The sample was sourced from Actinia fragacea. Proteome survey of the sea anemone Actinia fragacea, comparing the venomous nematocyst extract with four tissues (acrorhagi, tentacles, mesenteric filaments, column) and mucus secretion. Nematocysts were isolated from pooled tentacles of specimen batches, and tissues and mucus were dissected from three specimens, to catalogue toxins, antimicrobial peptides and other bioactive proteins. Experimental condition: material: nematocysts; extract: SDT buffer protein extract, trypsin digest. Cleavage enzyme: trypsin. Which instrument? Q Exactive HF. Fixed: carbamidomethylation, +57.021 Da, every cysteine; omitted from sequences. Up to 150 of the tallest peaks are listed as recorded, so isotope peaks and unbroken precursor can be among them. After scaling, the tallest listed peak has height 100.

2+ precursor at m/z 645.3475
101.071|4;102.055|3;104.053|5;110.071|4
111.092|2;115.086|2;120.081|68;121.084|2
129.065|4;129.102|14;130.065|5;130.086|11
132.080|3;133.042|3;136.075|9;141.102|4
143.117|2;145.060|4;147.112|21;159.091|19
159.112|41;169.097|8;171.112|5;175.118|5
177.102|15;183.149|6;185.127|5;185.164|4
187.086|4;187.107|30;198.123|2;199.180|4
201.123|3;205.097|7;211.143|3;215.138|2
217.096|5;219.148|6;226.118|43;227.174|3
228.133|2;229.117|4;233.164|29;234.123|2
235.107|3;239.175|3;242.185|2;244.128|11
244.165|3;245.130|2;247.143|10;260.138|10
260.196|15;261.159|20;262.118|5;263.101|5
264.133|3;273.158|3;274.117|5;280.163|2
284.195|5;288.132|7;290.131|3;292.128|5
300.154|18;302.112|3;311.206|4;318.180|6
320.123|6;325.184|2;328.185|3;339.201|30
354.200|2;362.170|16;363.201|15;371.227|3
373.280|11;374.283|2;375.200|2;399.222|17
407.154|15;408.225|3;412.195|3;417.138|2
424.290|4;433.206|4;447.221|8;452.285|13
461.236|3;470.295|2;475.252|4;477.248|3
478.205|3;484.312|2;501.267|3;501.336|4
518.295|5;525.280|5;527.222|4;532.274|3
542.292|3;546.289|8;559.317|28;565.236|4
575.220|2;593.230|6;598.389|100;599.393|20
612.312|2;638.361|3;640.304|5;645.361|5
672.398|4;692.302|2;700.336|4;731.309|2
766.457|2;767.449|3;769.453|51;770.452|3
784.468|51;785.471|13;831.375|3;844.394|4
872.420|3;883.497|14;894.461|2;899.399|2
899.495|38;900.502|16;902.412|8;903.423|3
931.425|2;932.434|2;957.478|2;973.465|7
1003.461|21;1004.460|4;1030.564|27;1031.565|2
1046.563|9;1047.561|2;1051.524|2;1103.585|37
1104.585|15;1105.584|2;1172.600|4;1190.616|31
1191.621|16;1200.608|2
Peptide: VSGFDWPQIIK, probability 99%
Theoretical neutral mass: 1288.6816 Da
Backbone bonds with an ion: 10 of 10
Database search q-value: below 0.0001
From protein: FERM domain-containing protein 5-like (LOC116294208, A0A6P8HMN5)
Location: 235-245
Observed mass: 1288.680 Da
Residues whose order the peaks leave open: none
Peak identities:
147.112 y(1) +K
260.196 y(2) +I
373.280 y(3) +I
501.336 y(4) +Q
598.389 y(5) +P
784.468 y(6) +W
899.495 y(7) +D
1046.563 y(8) +F
1103.585 y(9) +G
1190.616 y(10) +S
187.107 b(2) +VS
244.128 b(3) +G
692.302 b(6) +FDW
129.102 y(1)-H2O
130.086 y(1)-NH3
242.185 y(2)-H2O
484.312 y(4)-NH3
767.449 y(6)-NH3
1172.600 y(10)-H2O
169.097 b(2)-H2O
226.118 b(3)-H2O
899.399 b(8)-H2O
159.112 a(2)
145.060 SG internal
177.102 GF-CO internal
199.180 II-CO internal
205.097 GF internal
227.174 II internal
235.107 FD-CO internal
263.101 FD internal
274.117 DW-CO internal
292.128 SGF internal
302.112 DW internal
320.123 GFD internal
339.201 PQI internal
407.154 SGFD internal
412.195 WPQ internal
452.285 PQII internal
525.280 WPQI internal
527.222 DWPQ internal
101.071 imm Q
120.081 imm F
159.091 imm W
121.084 imm F+i
245.130 b(3)+i
374.283 y(3)+i
599.393 y(5)+i
785.471 y(6)+i
900.502 y(7)+i
1047.561 y(8)+i
1104.585 y(9)+i
1105.584 y(9)+2i
1191.621 y(10)+i